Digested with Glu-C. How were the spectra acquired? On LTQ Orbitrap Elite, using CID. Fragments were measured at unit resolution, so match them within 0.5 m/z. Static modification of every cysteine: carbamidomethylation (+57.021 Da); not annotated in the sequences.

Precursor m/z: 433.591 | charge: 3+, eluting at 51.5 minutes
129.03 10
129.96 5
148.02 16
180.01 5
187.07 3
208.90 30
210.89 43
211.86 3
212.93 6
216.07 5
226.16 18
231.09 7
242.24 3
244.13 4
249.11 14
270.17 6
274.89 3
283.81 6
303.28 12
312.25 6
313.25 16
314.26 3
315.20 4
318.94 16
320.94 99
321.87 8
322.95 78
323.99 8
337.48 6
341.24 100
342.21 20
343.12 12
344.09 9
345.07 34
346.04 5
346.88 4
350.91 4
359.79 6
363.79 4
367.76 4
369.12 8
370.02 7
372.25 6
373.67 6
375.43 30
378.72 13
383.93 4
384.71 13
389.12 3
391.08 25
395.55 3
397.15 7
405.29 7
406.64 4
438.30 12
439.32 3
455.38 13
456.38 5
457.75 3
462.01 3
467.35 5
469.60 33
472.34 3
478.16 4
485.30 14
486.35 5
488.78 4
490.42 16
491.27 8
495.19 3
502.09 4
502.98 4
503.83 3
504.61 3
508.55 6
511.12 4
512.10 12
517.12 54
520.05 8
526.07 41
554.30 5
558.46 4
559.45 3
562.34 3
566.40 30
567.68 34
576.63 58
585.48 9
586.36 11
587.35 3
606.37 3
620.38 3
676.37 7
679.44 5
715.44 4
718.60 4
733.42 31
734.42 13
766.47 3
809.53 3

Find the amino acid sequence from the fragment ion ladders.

The precursor at m/z 433.591, charge 3+, has a neutral mass of 1297.751 Da.

y ladder, starting at 19.018 for water plus a proton, read from the C-terminus:
y1 148.02: +129.00 = E
y2 249.11: +101.09 = T
y4 490.42: +241.31 = a gap that fits K/Q + L/I (order open)
y5 676.37: +185.95 = W
y6 733.42: +57.05 = G
Interval from the last y ion to the full peptide (MH+): 565.34 = a gap, not read here

b series (read from the N-terminus; start 1.007, a proton):
b2 270.17: +269.16 = a gap that fits L/I + R (order open)
b3 341.24: +71.07 = A
b4 438.30: +97.06 = P
b5 566.40: +128.10 = K/Q
b7 809.53: +243.13 = a gap that fits D + K/Q, or E + N, or G + W, or R + S (order open)

Sequence with mass gaps: (269.16 Da)AP(K/Q)GW(241.31 Da)TE.

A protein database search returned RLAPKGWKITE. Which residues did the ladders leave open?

RL weighs 269.185, for the gap of 269.16.
KI weighs 241.179, for the gap of 241.31.
The peptide's calculated mass is 1297.751 Da.

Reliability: 0.99
Annotated peaks:
m/z 341.24: b3
m/z 576.63: b10^2
m/z 526.07: b9^2
m/z 469.60: b8^2
m/z 733.42: y6
m/z 566.40: b5
m/z 313.25: a3
m/z 148.02: y1
m/z 490.42: y4
m/z 249.11: y2
m/z 734.42: y6+i
m/z 384.71: b10^3
m/z 303.28: b6-H2O^2
m/z 438.30: b4
m/z 129.03: a1
m/z 231.09: y2-H2O
m/z 676.37: y5
m/z 270.17: b2
m/z 809.53: b7
m/z 242.24: a2
m/z 439.32: b4+i